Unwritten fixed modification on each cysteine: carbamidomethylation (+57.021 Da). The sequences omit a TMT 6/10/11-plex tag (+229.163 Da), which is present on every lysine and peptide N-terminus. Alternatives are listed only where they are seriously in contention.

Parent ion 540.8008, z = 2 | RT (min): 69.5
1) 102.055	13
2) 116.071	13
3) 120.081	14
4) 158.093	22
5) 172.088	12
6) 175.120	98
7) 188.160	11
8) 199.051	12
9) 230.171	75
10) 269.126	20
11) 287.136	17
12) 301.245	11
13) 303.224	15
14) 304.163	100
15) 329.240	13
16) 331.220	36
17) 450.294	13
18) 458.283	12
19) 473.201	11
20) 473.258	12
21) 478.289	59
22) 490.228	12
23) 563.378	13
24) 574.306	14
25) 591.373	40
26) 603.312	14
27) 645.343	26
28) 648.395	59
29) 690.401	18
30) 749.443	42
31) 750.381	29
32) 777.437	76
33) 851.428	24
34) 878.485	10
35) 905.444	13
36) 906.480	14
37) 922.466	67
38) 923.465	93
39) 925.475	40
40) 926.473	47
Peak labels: 175.12 y1, 304.16 y2, 490.23 y4, 603.31 y5, 750.38 y6, 331.22 b1, 478.29 b2, 591.37 b3, 648.40 b4, 777.44 b5, 906.48 b6, 158.09 y1-NH3, 287.14 y2-NH3, 473.20 y4-NH3, 303.22 a1, 450.29 a2, 563.38 a3, 749.44 a5, 878.49 a6, 102.06 E immonium, 120.08 F immonium, 230.17 cleaved tag
Sequences that fit:
  TFLGEER, 99%
Mods: only the fixed ones; Molecular formula: C45[13C]4H78N11[15N]O15; Precursor error: +5.2 ppm; Matched intensity: 63%; From protein: Peptidase C26 (Dhaf_1349, B8G287); Protein positions: 159-165; Order not shown by the fragments: none

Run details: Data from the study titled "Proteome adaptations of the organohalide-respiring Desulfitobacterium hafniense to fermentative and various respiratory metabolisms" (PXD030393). organism=Desulfitobacterium hafniense DCB-2. Sample details: strain: DCB-2; material: cells; extract: OFF-Gel peptide fraction; fraction: 02. Digestion was done with trypsin. How were the spectra acquired? On Orbitrap Fusion Lumos, using HCD.